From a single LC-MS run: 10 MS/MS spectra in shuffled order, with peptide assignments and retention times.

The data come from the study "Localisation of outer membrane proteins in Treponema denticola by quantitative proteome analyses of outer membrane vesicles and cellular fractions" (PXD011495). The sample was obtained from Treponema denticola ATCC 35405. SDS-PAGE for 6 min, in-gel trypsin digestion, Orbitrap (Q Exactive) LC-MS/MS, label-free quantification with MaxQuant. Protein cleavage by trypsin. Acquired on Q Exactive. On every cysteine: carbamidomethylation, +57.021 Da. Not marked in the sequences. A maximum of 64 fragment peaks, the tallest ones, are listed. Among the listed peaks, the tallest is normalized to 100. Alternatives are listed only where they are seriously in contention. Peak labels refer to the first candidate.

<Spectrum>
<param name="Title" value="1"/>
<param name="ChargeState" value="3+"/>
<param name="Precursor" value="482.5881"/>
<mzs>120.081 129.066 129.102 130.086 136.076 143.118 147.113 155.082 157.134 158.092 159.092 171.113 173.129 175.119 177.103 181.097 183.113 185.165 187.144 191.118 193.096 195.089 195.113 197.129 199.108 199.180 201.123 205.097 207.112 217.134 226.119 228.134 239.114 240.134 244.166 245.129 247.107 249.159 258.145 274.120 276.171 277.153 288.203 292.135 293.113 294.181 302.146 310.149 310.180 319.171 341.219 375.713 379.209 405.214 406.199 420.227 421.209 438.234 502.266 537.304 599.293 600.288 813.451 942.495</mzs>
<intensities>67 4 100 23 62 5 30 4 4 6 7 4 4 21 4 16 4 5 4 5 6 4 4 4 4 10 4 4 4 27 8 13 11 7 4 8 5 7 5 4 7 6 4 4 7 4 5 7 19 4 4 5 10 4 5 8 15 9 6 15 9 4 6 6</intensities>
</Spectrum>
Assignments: 120.08 imm(F) | 129.10 y1-H2O | 130.09 y1-NH3 | 136.08 imm(Y) | 147.11 y1 | 310.18 y2 | 341.22 IVQ internal | 405.21 FKE internal | 406.20 EYI internal | 420.23 y3-H2O | 421.21 y3-NH3 | 438.23 y3 | 502.27 PFKE internal | 537.30 y4 | 813.45 y6 | 942.50 y7
Top candidate: MPFKEYIVQYK (99%)
Elution time: 58.7 minutes

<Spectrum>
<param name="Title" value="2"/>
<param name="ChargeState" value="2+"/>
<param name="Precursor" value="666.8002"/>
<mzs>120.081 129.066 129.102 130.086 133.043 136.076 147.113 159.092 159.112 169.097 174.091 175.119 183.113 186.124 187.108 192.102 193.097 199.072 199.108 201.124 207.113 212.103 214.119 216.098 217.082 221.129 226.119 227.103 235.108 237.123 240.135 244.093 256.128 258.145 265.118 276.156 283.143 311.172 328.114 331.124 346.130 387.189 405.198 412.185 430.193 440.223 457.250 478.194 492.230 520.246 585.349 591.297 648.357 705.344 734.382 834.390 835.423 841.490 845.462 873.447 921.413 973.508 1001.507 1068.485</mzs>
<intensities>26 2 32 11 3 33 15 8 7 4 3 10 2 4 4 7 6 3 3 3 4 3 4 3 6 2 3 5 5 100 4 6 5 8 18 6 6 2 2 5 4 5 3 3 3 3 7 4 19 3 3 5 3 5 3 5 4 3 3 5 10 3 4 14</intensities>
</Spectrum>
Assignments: 120.08 imm(F) | 129.10 y1-H2O | 130.09 y1-NH3 | 136.08 imm(Y) | 147.11 y1 | 159.11 VS-CO internal | 169.10 VS-H2O internal | 186.12 NV-CO internal | 187.11 VS internal | 199.07 SE-H2O internal | 207.11 FS-CO internal | 214.12 NV internal | 216.10 EN-CO internal | 217.08 SE internal | 235.11 FS internal | 237.12 a2 | 244.09 EN internal | 258.15 y2-H2O | 265.12 b2 | 276.16 y2 | 331.12 SEN internal | 387.19 y3-H2O | 405.20 y3 | 412.19 b3 | 430.19 SENV internal | 478.19 FSEN internal | 492.23 y4 | 591.30 y5 | 705.34 y6 | 834.39 y7 | 921.41 y8 | 1068.49 y9
Top candidate: TYFSENVSEEK (99%)
Elution time: 40.7 minutes

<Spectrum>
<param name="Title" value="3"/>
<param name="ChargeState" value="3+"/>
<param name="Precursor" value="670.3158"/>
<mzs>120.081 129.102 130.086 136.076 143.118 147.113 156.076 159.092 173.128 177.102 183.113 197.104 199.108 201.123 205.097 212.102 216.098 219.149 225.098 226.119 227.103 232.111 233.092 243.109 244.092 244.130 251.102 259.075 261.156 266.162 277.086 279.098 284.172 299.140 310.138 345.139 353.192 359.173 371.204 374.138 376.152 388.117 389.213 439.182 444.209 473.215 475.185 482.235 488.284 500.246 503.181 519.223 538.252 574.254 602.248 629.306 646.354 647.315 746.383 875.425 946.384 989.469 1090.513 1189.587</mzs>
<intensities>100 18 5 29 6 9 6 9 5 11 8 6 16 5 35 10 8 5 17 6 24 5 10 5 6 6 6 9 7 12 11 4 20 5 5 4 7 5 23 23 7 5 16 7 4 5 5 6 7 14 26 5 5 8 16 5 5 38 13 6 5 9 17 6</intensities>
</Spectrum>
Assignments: 120.08 imm(F) | 129.10 y1-H2O | 130.09 y1-NH3 | 147.11 y1 | 173.13 VT-CO internal | 177.10 a2 | 183.11 VT-H2O internal | 197.10 SH-CO internal | 199.11 PE-CO internal | 201.12 VT internal | 205.10 b2 | 216.10 TN internal | 225.10 SH internal | 227.10 PE internal | 244.09 NE internal | 259.08 EM(ox)-H2O internal | 266.16 y2-H2O | 277.09 EM(ox) internal | 284.17 y2 | 345.14 TNE internal | 353.19 y3-H2O | 371.20 y3 | 374.14 PEM(ox) internal | 376.15 M(ox)EV internal | 444.21 EVTN internal | 482.24 y4-H2O | 500.25 y4 | 503.18 PEM(ox)E internal | 602.25 PEM(ox)EV internal | 629.31 y5-H2O | 647.32 y5 | 746.38 y6 | 875.43 y7 | 989.47 y8 | 1090.51 y9 | 1189.59 y10
Top candidate: FGLPEM(ox)EVTNEVFESHK (99%)
Elution time: 68.2 minutes

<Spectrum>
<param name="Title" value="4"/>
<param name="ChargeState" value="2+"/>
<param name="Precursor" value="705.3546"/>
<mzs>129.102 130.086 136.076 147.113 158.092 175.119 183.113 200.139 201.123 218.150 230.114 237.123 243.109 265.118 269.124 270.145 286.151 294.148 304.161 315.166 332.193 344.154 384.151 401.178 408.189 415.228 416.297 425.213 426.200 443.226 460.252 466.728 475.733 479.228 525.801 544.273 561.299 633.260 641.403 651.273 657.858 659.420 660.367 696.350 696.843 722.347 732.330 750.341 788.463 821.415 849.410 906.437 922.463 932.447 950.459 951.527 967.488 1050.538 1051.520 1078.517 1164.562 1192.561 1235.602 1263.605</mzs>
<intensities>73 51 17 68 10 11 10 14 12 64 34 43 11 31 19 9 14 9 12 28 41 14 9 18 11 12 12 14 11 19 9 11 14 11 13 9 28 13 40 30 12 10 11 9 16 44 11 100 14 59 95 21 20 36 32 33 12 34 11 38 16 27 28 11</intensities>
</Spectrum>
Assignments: 129.10 y1-H2O | 130.09 y1-NH3 | 136.08 imm(Y) | 147.11 y1 | 200.14 y2-H2O | 201.12 y2-NH3 | 218.15 y2 | 230.11 TQ internal | 243.11 QN internal | 269.12 b2-NH3 | 286.15 b2 | 315.17 y3-NH3 | 332.19 y3 | 344.15 TQN internal | 384.15 b3-NH3 | 401.18 b3 | 415.23 y8-NH3 2+ | 425.21 b7 2+ | 443.23 y4-NH3 | 460.25 y4 | 466.73 b8-H2O 2+ | 475.73 b8 2+ | 544.27 y5-NH3 | 561.30 y5 | 633.26 b5-H2O | 651.27 b5 | 660.37 y6 | 696.35 precursor-H2O 2+ | 696.84 precursor-NH3 2+ | 722.35 a6 | 732.33 b6-H2O | 750.34 b6 | 821.42 a7 | 849.41 b7 | 922.46 a8 | 932.45 b8-H2O | 950.46 b8 | 1078.52 b9 | 1164.56 a10 | 1192.56 b10 | 1235.60 a11 | 1263.61 b11
Top candidate: ERDYSVVTQNAK (99%)
Elution time: 28.5 minutes

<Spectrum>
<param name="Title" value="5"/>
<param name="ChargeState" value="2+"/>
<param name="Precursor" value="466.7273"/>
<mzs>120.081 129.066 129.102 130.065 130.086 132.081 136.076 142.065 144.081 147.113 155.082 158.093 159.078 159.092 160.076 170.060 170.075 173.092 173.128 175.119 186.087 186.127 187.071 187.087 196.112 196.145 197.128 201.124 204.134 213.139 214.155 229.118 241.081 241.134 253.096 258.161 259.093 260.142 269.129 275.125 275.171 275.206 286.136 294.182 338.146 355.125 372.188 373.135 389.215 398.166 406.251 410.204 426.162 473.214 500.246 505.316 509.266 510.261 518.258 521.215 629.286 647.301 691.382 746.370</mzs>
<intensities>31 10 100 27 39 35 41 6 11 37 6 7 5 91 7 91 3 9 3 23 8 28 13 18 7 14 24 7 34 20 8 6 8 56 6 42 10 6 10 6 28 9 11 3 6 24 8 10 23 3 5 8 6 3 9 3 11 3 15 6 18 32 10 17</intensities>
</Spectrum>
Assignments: 129.10 y1-H2O | 130.09 y1-NH3 | 147.11 y1 | 159.09 imm(W) | 204.13 y2 | 258.16 a2 | 275.17 y3 | 355.13 EEN-H2O internal | 372.19 y4-NH3 | 373.14 EEN internal | 389.22 y4 | 500.25 y5-H2O | 518.26 y5 | 629.29 y6-H2O | 647.30 y6 | 746.37 y7
Top candidate: WVEENAGK (99%)
Elution time: 25.8 minutes

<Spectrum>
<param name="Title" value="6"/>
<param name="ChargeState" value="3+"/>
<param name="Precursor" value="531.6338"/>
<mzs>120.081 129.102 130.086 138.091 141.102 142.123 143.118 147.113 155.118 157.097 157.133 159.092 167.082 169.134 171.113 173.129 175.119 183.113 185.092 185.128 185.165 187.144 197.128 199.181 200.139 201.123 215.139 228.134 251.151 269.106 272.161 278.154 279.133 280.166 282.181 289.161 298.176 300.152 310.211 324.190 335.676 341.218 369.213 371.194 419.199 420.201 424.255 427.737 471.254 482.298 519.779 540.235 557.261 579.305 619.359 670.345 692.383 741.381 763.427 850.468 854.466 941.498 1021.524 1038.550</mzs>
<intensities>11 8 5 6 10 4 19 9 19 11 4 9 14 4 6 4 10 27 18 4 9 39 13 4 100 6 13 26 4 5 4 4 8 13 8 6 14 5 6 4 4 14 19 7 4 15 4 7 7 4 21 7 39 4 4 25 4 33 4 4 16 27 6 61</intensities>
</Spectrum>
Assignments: 157.10 PS-CO internal | 157.13 LA-CO internal | 167.08 PS-H2O internal | 173.13 SL-CO internal | 175.12 y1 | 183.11 SL-H2O internal | 185.09 PS internal | 185.13 LA internal | 187.14 LT-CO internal | 197.13 LT-H2O internal | 200.14 a2 | 201.12 SL internal | 215.14 LT internal | 228.13 b2 | 251.15 IH internal | 269.11 HM internal | 272.16 SLA internal | 279.13 y4 2+ | 280.17 IPS-H2O internal | 289.16 y2 | 298.18 IPS internal | 324.19 b3-NH3 | 335.68 y5 2+ | 341.22 b3 | 369.21 PSLA internal | 371.19 y6 2+ | 420.20 y3 | 424.26 b4-H2O | 427.74 y7 2+ | 471.25 y8 2+ | 482.30 PSLAI internal | 519.78 y9 2+ | 540.24 y4-NH3 | 557.26 y4 | 619.36 PSLAIH internal | 670.35 y5 | 741.38 y6 | 854.47 y7 | 941.50 y8 | 1021.52 y9-NH3 | 1038.55 y9
Top candidate: NLLTIPSLAIHMNR (99%)
Elution time: 76.2 minutes

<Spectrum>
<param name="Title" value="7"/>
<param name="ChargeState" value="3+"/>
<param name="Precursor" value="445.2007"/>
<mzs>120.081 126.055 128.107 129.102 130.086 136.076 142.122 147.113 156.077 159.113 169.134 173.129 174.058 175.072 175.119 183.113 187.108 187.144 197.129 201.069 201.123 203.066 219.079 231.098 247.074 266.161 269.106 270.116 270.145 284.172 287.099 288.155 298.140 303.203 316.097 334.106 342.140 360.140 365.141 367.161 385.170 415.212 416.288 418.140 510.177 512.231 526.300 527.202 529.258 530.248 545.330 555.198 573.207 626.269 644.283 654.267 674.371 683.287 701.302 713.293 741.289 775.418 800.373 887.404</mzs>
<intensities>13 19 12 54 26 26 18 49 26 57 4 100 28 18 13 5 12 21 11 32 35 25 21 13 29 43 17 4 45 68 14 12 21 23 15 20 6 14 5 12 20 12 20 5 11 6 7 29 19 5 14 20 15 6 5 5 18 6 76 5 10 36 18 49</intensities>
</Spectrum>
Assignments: 129.10 y1-H2O | 130.09 y1-NH3 | 147.11 y1 | 219.08 a2 | 247.07 b2 | 266.16 y2-H2O | 270.15 SIS-H2O internal | 284.17 y2 | 287.10 GDN internal | 288.16 SIS internal | 316.10 b3-H2O | 334.11 b3 | 415.21 y3 | 418.14 GDNM internal | 512.23 y4-NH3 | 529.26 y4 | 626.27 y5-H2O | 644.28 y5 | 683.29 y6-H2O | 701.30 y6 | 800.37 y7 | 887.40 y8
Top candidate: MDSISVGDNMHK (99%)
Probably mixed in: ITEEIGVK, 2+, precursor 444.76. Ions: 303.20 y3 | 416.29 y4 | 545.33 y5 | 674.37 y6 | 775.42 y7
Elution time: 36.3 minutes

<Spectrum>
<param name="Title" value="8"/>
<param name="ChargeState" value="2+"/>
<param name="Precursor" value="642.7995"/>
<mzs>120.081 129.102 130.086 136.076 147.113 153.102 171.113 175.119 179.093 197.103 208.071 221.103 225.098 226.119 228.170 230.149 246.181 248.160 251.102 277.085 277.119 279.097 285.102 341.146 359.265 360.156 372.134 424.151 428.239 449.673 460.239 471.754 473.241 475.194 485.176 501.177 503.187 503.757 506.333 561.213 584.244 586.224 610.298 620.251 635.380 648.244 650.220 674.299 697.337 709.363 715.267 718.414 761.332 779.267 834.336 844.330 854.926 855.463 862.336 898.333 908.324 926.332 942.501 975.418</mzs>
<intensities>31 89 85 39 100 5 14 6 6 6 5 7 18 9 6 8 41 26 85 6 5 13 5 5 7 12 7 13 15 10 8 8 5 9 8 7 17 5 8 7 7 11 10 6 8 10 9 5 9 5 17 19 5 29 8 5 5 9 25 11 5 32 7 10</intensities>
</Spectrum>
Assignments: 120.08 imm(F) | 129.10 y1-H2O | 130.09 y1-NH3 | 136.08 imm(Y) | 147.11 y1 | 197.10 SH-CO internal | 225.10 SH internal | 228.17 y2-H2O | 246.18 y2 | 251.10 a2 | 277.09 M(ox)E internal | 277.12 EF internal | 279.10 b2 | 285.10 HM(ox) internal | 359.27 y3 | 372.13 SHM(ox) internal | 424.15 M(ox)EF internal | 428.24 y7-CH4SO 2+ | 460.24 y7 2+ | 471.75 y8-CH4SO 2+ | 475.19 a4 | 485.18 b4-H2O | 501.18 SHM(ox)E internal | 503.19 b4 | 503.76 y8 2+ | 506.33 y4 | 561.21 HM(ox)EF internal | 586.22 b5-CH4SO | 635.38 y5 | 650.22 b5 | 715.27 b6-CH4SO | 718.41 y6-CH4SO | 779.27 b6 | 862.34 b7-CH4SO | 898.33 a7 | 908.32 b7-H2O | 926.33 b7 | 942.50 y8-CH4SO | 975.42 b8-CH4SO
Top candidate: DYSHM(ox)EFIVK (99%)
Elution time: 44.9 minutes

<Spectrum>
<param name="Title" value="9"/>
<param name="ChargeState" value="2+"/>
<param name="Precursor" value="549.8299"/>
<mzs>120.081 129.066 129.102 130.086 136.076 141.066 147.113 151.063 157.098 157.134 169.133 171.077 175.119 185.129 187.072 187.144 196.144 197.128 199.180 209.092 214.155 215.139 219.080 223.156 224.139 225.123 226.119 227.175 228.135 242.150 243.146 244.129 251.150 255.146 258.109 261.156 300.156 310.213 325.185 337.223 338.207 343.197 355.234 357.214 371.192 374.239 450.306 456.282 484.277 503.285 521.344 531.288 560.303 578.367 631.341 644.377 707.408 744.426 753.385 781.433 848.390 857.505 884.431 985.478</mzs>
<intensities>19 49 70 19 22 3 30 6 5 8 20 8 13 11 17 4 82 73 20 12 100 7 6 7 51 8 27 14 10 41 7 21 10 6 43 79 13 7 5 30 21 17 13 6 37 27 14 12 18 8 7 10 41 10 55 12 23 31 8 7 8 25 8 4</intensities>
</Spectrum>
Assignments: 129.07 AG internal | 129.10 y1-H2O | 130.09 y1-NH3 | 147.11 y1 | 157.13 LA-CO internal | 185.13 LA internal | 187.07 GE internal | 199.18 II-CO internal | 214.16 a2 | 224.14 b2-H2O | 225.12 b2-NH3 | 227.18 II internal | 228.14 IN internal | 242.15 b2 | 243.15 y2-H2O | 244.13 y2-NH3 | 258.11 AGE internal | 261.16 y2 | 300.16 GEI internal | 337.22 b3-H2O | 338.21 b3-NH3 | 355.23 b3 | 357.21 y3-NH3 | 371.19 LAGE internal | 374.24 y3 | 450.31 b4-H2O | 503.29 y4 | 521.34 b5-H2O | 560.30 y5 | 578.37 b6-H2O | 631.34 y6 | 707.41 b7-H2O | 744.43 y7 | 857.51 y8
Top candidate: QIILAGEINK (99%)
Elution time: 53.3 minutes

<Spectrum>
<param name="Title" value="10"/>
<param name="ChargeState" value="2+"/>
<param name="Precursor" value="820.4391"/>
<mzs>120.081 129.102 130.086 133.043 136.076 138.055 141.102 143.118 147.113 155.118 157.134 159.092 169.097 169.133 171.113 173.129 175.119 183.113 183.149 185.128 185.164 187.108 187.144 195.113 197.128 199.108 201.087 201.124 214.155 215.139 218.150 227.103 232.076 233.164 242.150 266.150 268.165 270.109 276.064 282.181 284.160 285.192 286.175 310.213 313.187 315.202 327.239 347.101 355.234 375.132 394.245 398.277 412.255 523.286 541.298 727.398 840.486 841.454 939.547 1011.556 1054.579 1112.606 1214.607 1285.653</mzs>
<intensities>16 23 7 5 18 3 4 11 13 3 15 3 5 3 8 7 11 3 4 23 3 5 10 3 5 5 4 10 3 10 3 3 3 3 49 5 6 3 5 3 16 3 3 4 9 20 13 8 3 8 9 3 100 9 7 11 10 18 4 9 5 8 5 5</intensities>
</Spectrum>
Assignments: 129.10 y1-H2O | 130.09 y1-NH3 | 133.04 imm(C(cam)) | 141.10 PA-CO internal | 143.12 GL-CO internal | 147.11 y1 | 157.13 a2 | 169.10 PA internal | 171.11 GL internal | 185.13 b2 | 187.11 SV internal | 195.11 PP internal | 199.11 EP-CO internal | 201.12 y2-NH3 | 214.16 a3 | 218.15 y2 | 227.10 EP internal | 232.08 AC internal | 242.15 b3 | 266.15 PPA internal | 276.06 CD internal | 313.19 AGLA internal | 315.20 y3 | 327.24 a4 | 347.10 ACD internal | 355.23 b4 | 375.13 CDV internal | 394.25 y4-H2O | 412.26 y4 | 523.29 y5-H2O | 541.30 y5 | 727.40 y7 | 840.49 y8 | 939.55 y9 | 1054.58 y10 | 1214.61 y11 | 1285.65 y12
Top candidate: LAGLACDVLSVEPPAK (99%)
Elution time: 74.5 minutes